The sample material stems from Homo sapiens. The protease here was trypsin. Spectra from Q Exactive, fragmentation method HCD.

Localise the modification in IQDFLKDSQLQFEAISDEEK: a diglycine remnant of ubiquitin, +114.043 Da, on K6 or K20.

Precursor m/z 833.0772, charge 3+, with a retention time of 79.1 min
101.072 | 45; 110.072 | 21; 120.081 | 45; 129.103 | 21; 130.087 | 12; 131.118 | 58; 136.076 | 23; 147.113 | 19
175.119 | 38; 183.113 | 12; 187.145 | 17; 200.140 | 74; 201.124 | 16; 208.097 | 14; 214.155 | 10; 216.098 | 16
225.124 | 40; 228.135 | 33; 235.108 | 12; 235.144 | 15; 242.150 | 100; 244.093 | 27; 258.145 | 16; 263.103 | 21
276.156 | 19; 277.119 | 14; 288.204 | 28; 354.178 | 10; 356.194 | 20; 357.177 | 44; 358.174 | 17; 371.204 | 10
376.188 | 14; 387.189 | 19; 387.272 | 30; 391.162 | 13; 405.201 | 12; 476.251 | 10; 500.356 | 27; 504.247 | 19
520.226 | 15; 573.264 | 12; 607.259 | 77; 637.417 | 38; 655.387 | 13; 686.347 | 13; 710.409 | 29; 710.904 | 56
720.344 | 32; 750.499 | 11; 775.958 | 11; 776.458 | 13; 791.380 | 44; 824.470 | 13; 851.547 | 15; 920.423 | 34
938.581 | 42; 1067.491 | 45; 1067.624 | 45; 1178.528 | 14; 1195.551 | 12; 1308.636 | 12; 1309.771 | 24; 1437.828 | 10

K6 bears the modification, and the peptide is IQDFLK[+114.0429]DSQLQFEAISDEEK. There is a fit between y5 at 607.259, y7 at 791.380 and y9 at 1067.491 and K6, and none between y5 at 607.259, y7 at 791.380 and y9 at 1067.491 and K20.

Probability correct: 99%
Fragment matches: 101.072 imm. Q; 120.081 imm. F; 129.103 y1-H2O; 130.087 y1-NH3; 147.113 y1; 214.155 a2; 225.124 b2-NH3; 242.150 b2; 258.145 y2-H2O; 276.156 y2; 357.177 b3; 376.188 int DFL; 387.189 y3-H2O; 391.162 int QDF; 405.201 y3; 476.251 a4; 504.247 b4; 520.226 y4; 573.264 int K[+114.0429]DSQ; 607.259 y5; 720.344 y6; 791.380 y7; 920.423 y8; 1067.491 y9; 1178.528 y10-NH3; 1195.551 y10; 1308.636 y11